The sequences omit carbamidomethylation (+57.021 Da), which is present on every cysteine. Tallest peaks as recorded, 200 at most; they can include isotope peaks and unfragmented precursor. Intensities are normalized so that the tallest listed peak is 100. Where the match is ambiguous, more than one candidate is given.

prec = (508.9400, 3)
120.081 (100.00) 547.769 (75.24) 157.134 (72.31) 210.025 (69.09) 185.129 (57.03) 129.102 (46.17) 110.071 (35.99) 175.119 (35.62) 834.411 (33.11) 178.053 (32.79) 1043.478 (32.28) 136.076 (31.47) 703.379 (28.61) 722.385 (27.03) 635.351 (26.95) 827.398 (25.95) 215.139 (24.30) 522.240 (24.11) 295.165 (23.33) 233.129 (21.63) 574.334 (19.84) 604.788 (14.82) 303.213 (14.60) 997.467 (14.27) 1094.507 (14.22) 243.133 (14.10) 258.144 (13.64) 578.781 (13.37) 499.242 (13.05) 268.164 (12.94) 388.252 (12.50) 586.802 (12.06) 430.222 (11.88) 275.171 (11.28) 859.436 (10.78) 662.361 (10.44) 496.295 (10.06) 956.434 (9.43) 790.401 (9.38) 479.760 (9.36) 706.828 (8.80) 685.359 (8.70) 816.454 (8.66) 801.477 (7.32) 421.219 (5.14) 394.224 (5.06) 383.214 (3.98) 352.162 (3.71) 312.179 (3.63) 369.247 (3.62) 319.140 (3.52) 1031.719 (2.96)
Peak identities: 175.119 y1, 312.179 y2, 383.214 y3, 496.295 y4, 827.398 y7, 956.434 y8, 1043.478 y9, 522.240 y9 2+, 578.781 y10 2+, 185.129 b2, 369.247 b4, 157.134 a2, 110.071 immonium H
Sequence: LAIALSESEDLAHR
Probability: 99%
Mods: none; Calculated monoisotopic mass: 1523.7944 Da; Matched intensity: 29%; Order not shown by the fragments: L1-A2, I3-A4, S8-D10

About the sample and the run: This sample is of Caenorhabditis elegans origin. Sample details: material: whole worms; extract: tryptic digest of worm lysate. The proteins had been digested by trypsin. The spectra were recorded on Q Exactive.